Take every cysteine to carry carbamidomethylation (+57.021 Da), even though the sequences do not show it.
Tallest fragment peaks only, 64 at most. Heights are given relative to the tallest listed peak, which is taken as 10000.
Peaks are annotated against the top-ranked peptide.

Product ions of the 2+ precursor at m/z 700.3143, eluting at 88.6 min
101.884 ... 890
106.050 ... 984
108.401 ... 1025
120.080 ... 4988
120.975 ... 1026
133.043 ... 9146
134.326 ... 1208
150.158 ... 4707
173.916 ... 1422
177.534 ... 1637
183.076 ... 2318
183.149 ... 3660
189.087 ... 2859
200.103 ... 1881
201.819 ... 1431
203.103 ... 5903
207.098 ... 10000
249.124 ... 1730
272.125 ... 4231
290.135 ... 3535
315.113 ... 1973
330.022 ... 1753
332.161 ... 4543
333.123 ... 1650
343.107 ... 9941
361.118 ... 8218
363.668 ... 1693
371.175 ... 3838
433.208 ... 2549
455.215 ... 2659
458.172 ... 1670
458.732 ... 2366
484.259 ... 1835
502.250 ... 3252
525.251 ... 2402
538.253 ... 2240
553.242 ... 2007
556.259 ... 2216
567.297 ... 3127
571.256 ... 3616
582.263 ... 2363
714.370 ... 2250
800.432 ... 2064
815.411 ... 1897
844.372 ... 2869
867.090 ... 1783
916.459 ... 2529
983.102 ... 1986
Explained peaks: {"207.098": "y2", "343.107": "b3-H2O", "133.043": "imm(C(cam))", "361.118": "b3", "203.103": "TT internal", "120.080": "imm(F)", "371.175": "CPI internal", "571.256": "b5", "290.135": "y3-H2O", "844.372": "b7", "189.087": "y2-H2O", "455.215": "y4", "183.076": "b2-H2O", "538.253": "y5-H2O", "556.259": "y5", "553.242": "b5-H2O", "484.259": "PICI internal", "249.124": "TF internal", "458.172": "b4", "333.123": "a3", "106.050": "y1"}
Top hit: EACPICITFTTS, probability 99%
Modifications: only the fixed ones; Formula: C59H94N14O21S2; Calculated monoisotopic mass: 1398.6159 Da; Precursor error: -1.4 ppm; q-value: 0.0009; Protein: Lutropin/choriogonadotropin subunit beta (LHB, P08751); Location: 41-52; Protein's organism: Equus caballus; Termini: one end was not made by the enzyme

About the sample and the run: The sample was taken from Equus caballus. 50 µg of each product digested by modified FASP (3K MWCO filter, DTT reduction, iodoacetamide alkylation) with trypsin or GluC for 16 h, C18 ZipTip desalting; LC-MS/MS on Q Exactive. The sample: material: pregnant mare serum gonadotropin product; product: company C. Protein digestion was performed with trypsin. Run on Q Exactive.